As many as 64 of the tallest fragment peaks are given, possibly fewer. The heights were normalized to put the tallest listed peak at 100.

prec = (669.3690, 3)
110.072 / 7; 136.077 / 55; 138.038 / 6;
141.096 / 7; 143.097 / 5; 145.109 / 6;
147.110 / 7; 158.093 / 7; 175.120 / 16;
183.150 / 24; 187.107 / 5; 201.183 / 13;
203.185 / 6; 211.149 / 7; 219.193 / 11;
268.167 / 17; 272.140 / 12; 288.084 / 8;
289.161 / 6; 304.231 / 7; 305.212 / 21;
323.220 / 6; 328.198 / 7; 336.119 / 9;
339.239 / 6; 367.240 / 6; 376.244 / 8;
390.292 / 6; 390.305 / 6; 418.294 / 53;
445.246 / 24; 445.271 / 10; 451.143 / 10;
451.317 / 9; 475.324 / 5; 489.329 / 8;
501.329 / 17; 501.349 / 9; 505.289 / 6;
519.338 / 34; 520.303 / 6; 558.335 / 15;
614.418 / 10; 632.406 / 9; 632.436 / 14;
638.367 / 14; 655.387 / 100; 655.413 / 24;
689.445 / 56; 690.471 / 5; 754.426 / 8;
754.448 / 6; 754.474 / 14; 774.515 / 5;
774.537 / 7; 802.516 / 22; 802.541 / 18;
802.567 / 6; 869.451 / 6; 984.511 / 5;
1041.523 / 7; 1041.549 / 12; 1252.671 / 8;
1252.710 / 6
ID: (itraq8)-ITIGLYGDDVPIGVNR, probability 99%
Chemical formula: C83[13C]7H148N23[15N]O27
Precursor error: -14.9 ppm
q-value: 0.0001
Measured neutral mass: 2005.085 Da
Order taken from the database: G13-V14
Ions assigned: imm. Y = 136.077 | y1-NH3 = 158.093 | y1 = 175.120 | PIG internal = 268.167 | y2-NH3 = 272.140 | GDD internal = 288.084 | y2 = 289.161 | cleaved tag = 305.212 | y6(2+) = 328.198 | YGD internal = 336.119 | a1 = 390.305 | b1 = 418.294 | y4 = 445.246 | YGDD internal = 451.143 | b2-H2O = 501.329 | b2 = 519.338 | y5 = 558.335 | b3-H2O = 614.418 | b3 = 632.436 | y6-NH3 = 638.367 | y6 = 655.387 | b4 = 689.445 | y7 = 754.448 | a5 = 774.537 | b5 = 802.541 | y9 = 984.511 | y10 = 1041.523 | b9 = 1252.671

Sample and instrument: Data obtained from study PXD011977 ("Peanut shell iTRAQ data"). Organism(s): Arachis hypogaea. The sample: run type: fraction series; material: shell; extract: high-pH reversed-phase peptide fraction; itraq channels: mixed treatment conditions. Protein cleavage by trypsin. Instrument = TripleTOF 5600.